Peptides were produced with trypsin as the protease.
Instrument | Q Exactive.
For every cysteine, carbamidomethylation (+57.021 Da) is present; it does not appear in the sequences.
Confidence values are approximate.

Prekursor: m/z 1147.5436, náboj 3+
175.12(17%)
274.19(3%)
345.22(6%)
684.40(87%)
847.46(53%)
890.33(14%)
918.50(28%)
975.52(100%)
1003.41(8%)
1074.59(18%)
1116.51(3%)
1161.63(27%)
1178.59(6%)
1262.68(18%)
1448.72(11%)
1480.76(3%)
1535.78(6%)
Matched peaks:
| m/z | ion |
|---|---|
| 175.12 | y1+ |
| 274.19 | y2+ |
| 345.22 | y3+ |
| 684.40 | y6+ |
| 847.46 | y7+ |
| 890.33 | b9+ |
| 918.50 | y8+ |
| 975.52 | y9+ |
| 1003.41 | b10+ |
| 1074.59 | y10+ |
| 1116.51 | b11+ |
| 1161.63 | y11+ |
| 1262.68 | y12+ |
| 1448.72 | y14+ |
| 1535.78 | y15+ |
Ranking:
1. AEASDCANAILDGADAVM(ox)LSGETSVGAYPIEAVR at M+1 | highly likely
Elemental formula: C143H231N39O55S2
Monoisotopic mass: 3438.5919 Da
Backbone bonds with an ion: 15 of 33
Stretches of unproven order: A1-A9, D12-L19, G21-E22, P29-E31